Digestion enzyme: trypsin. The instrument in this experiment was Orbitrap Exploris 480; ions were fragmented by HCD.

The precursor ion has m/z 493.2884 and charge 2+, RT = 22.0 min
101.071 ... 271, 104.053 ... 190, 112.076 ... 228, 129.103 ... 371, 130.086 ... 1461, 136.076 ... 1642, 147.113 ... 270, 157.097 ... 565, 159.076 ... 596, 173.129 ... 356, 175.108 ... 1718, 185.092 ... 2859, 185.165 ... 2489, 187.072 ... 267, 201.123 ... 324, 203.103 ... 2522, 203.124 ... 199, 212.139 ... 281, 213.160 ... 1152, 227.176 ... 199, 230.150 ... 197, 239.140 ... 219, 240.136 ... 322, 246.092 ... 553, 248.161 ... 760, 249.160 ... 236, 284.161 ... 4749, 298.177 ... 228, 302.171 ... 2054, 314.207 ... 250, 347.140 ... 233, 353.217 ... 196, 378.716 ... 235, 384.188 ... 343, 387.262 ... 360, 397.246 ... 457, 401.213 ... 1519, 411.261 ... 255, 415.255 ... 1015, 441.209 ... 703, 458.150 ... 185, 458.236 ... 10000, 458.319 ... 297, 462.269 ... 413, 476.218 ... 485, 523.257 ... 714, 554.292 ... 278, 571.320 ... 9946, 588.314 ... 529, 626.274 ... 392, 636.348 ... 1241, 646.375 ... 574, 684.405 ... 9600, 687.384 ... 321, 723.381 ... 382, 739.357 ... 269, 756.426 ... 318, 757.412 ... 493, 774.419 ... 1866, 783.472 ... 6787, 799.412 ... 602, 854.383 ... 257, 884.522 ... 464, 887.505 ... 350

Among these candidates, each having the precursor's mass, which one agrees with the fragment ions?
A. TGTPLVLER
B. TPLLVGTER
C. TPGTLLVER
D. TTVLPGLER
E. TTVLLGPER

Answer: E

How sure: very high, 99%
Peak identities: 401.213 (y3), 458.236 (y4), 571.320 (y5), 684.405 (y6), 783.472 (y7), 884.522 (y8), 203.103 (b2), 302.171 (b3), 415.255 (b4), 384.188 (y3-NH3), 441.209 (y4-NH3), 554.292 (y5-NH3), 185.092 (b2-H2O), 284.161 (b3-H2O), 397.246 (b4-H2O), 175.108 (a2), 387.262 (a4), 173.129 (int(TV-CO)), 185.165 (int(VL-CO)), 201.123 (int(TV)), 213.160 (int(VL)), 227.176 (int(LL)), 314.207 (int(TVL))